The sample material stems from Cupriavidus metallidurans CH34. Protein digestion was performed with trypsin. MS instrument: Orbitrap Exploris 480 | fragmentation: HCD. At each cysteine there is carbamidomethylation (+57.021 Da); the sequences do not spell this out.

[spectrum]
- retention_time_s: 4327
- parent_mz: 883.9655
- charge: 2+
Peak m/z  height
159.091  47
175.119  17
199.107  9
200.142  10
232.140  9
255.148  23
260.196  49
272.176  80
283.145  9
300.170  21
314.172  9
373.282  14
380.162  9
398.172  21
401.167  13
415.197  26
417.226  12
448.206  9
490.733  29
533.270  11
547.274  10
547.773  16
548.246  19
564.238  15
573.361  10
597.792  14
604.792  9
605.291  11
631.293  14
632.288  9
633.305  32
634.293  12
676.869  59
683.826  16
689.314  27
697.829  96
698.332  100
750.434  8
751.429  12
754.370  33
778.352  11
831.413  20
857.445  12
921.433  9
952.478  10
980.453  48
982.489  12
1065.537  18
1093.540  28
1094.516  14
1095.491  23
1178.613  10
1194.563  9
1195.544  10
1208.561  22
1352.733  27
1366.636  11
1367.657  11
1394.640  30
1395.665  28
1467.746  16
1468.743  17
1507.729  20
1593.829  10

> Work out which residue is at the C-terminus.
Lysine, i.e. K.

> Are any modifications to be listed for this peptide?
No, there is none to report.

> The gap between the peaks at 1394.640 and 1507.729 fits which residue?
The residue mass of leucine or isoleucine (L/I) is 113.084, which matches the gap of 113.089.

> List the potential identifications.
{"WLDPYRPHEAELIK": 0.99}

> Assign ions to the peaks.
mz,ion
260.196,y2
373.282,y3
573.361,y5
1352.733,y11
676.869,y11^2
1467.746,y12
300.170,b2
415.197,b3
831.413,b6
1065.537,b8
533.270,b8^2
1194.563,b9
597.792,b9^2
633.305,b10^2
1394.640,b11
697.829,b11^2
1507.729,b12
754.370,b12^2
689.314,b11-17^2
272.176,a2
314.172,int. AEL
417.226,int. PYR
564.238,int. PHEAE
159.091,Imm-W
698.332,b11^2 iso1
1468.743,y12 iso1

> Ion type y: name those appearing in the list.
y2, y3, y5, y11 and y12.